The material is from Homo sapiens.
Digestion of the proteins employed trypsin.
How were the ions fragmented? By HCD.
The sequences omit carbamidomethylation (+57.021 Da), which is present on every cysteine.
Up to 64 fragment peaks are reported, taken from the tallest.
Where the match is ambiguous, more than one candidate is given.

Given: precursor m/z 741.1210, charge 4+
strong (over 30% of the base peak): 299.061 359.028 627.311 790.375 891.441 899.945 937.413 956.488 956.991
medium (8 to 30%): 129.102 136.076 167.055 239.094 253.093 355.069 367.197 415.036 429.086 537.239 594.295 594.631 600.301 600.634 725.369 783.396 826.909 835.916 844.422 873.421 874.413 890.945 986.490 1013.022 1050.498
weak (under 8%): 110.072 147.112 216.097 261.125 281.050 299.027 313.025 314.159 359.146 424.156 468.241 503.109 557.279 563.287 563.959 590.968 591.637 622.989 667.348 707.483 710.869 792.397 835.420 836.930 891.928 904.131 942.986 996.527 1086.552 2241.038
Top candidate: DHGNIKAFISIHSYSQLLM(+15.99)YPYGYK - firm, 99%
Elemental formula: C138H201N33O38S; Monoisotopic mass: 2960.4531 Da; Precursor mass error: +0.6 ppm; Precursor neutral mass: 2960.455 Da; Order taken from the database: D1-H2, G3-N4, K6-I9, S10-H12, P21-Y22, G23-Y24
Peaks accounted for: 110.072 -> immonium H | 129.102 -> y1-H2O+ | 136.076 -> immonium Y | 147.112 -> y1+ | 216.097 -> internal SQ | 253.093 -> b2+ | 261.125 -> internal LM(+15.99) | 314.159 -> y5++ | 367.197 -> y3+ | 424.156 -> b4+ | 537.239 -> b5+ | 600.301 -> b16+++ | 600.634 -> b16+++ iso1 | 627.311 -> y5+ | 667.348 -> b12++ | 710.869 -> b13++ | 783.396 -> b14-H2O++ | 790.375 -> y6+ | 792.397 -> b14++ | 826.909 -> b15-H2O++ | 835.916 -> b15++ | 874.413 -> y14-H2O++ | 890.945 -> b16-H2O++ | 891.441 -> b16-NH3++ | 899.945 -> b16++ | 937.413 -> y7+ | 956.488 -> b17++ | 956.991 -> b17++ iso1 | 986.490 -> y8-CH4SO+ | 996.527 -> b9+ | 1013.022 -> b18++ | 1050.498 -> y8+ | 1086.552 -> b19++